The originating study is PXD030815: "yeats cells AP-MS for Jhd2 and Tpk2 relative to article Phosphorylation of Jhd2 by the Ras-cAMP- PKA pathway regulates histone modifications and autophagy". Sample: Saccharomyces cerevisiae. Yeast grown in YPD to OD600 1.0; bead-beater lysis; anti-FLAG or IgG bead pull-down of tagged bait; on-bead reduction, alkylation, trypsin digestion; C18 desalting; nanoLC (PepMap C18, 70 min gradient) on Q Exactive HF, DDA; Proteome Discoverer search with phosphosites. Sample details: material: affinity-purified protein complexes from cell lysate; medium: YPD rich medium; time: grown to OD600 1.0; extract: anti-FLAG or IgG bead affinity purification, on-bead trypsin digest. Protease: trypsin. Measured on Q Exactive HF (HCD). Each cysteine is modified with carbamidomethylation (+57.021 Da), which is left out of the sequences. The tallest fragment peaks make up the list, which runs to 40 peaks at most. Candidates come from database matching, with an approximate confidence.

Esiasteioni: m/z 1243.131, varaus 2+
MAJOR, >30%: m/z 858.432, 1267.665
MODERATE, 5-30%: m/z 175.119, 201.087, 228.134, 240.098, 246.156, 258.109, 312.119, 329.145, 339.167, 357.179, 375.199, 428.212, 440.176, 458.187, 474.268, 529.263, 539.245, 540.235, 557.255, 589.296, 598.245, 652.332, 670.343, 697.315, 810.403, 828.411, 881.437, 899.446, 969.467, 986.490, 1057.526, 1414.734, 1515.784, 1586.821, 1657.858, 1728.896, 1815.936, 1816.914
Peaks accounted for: y(1) 175.119, y(2) 246.156, y(3) 375.199, y(4) 474.268, y(5) 589.296, y(8) 858.432, y(9) 986.490, y(10) 1057.526, y(12) 1267.665, y(13) 1414.734, y(14) 1515.784, y(15) 1586.821, y(16) 1657.858, y(17) 1728.896, y(18) 1815.936, b(2) 201.087, b(4) 458.187, b(5) 557.255, b(6) 670.343, b(8) 828.411, b(9) 899.446, y(9)-NH3 969.467, b(3)-H2O 312.119, b(4)-H2O 440.176, b(5)-H2O 539.245, b(5)-NH3 540.235, b(6)-H2O 652.332, b(8)-H2O 810.403, b(9)-H2O 881.437, a(5) 529.263, QV internal 228.134, EQ-H2O internal 240.098, EQ internal 258.109, AEQ internal 329.145, EQV-H2O internal 339.167, EQV internal 357.179, AEQV internal 428.212
Peptide candidates: {"EAEQVLSAAATFPIAQPATDVEAR": "confident"}
Theoretical neutral mass: 2484.2496 Da
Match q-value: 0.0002
Measured neutral mass: 2484.247 Da
Peptide ends: one end was not made by the enzyme